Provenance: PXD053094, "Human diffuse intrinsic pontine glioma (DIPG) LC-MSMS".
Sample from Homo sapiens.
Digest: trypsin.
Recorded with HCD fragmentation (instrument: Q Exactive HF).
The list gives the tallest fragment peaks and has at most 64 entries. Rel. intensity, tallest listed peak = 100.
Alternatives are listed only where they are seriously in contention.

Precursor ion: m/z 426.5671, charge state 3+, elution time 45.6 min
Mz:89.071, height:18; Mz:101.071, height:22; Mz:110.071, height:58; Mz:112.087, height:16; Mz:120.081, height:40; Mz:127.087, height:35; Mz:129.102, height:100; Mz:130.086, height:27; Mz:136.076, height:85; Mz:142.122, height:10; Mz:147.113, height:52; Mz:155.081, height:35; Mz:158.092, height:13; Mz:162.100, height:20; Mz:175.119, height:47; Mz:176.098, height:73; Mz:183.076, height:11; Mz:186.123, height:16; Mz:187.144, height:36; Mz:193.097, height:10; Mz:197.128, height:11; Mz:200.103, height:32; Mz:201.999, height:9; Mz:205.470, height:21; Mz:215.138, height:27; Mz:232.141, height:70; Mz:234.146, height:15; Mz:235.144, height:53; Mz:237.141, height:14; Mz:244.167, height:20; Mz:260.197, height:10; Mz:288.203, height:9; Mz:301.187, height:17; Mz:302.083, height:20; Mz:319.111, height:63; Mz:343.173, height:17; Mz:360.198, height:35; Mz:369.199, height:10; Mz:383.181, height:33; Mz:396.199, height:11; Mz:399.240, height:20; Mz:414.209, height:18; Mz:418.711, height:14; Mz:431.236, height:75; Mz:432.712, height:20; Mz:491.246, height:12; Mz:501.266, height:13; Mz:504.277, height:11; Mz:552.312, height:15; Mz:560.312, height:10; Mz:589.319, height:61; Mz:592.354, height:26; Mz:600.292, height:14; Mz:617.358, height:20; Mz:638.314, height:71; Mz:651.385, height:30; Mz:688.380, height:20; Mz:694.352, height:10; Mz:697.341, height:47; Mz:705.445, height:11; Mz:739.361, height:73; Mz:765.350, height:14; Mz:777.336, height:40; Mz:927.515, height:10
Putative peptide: RH[Carbamidomethyl]WGGNVLGPK, probability 60% / [Carbamidomethyl]-RHWGGNVLGPK, probability 15%
The site of the modification is ambiguous.
Marked peaks (top candidate): 147.113 (y1) | 244.167 (y2) | 301.187 (y3) | 927.515 (y9) | 176.098 (b2++) | 765.350 (b6) | 383.181 (b6++) | 432.712 (b7++) | 129.102 (y1-H2O) | 130.086 (y1-NH3) | 110.071 (imm H) | 112.087 (imm R-NH3)